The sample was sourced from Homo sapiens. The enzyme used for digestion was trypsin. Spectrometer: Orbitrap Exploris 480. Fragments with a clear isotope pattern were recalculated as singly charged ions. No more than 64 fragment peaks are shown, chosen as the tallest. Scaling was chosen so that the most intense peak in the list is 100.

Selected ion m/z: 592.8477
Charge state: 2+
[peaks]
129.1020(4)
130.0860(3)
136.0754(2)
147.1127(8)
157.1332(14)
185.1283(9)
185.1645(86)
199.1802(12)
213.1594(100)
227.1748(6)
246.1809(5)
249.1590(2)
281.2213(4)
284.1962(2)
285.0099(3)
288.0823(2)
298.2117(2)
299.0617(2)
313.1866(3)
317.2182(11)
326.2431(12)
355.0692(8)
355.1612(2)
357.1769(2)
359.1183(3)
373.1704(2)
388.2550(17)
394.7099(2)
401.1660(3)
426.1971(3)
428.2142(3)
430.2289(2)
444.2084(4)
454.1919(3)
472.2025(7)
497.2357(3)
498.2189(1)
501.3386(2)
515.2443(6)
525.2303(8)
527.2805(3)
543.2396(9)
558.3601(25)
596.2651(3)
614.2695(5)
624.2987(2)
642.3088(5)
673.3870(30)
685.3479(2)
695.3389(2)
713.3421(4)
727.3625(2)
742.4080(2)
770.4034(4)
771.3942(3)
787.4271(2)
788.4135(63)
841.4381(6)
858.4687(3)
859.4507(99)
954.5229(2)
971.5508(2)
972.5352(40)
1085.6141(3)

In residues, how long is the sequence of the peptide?
Length: 12 residues.

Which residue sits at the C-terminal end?
The residue is lysine (K).

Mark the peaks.
* 147.1127 = y1
* 246.1809 = y2
* 317.2182 = y3
* 388.2550 = y4
* 501.3386 = y5
* 558.3601 = y6
* 673.3870 = y7
* 788.4135 = y8
* 394.7099 = y8++
* 859.4507 = y9
* 430.2289 = y9++
* 972.5352 = y10
* 1085.6141 = y11
* 213.1594 = b2
* 326.2431 = b3
* 129.1020 = y1-H2O
* 130.0860 = y1-NH3
* 771.3942 = y8-NH3
* 185.1645 = a2
* 157.1332 = int(IA-CO)
* 185.1283 = int(IA)
* 199.1802 = int(LI-CO)
* 227.1748 = int(LI)
* 288.0823 = int(N(deam)N(deam)G)
* 298.2117 = int(LIA)
* 313.1866 = int(GIAA)
* 357.1769 = int(N(deam)GIA)
* 359.1183 = int(AN(deam)N(deam)G)
* 401.1660 = int(N(deam)N(deam)GI)

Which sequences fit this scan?
VLIAN(deam)N(deam)GIAAVK (0.99)

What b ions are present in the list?
b2 and b3.

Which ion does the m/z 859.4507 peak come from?
The signal at m/z 859.4507 is annotated y9: the last 9 residues (ANNGIAAVK), charge 1+.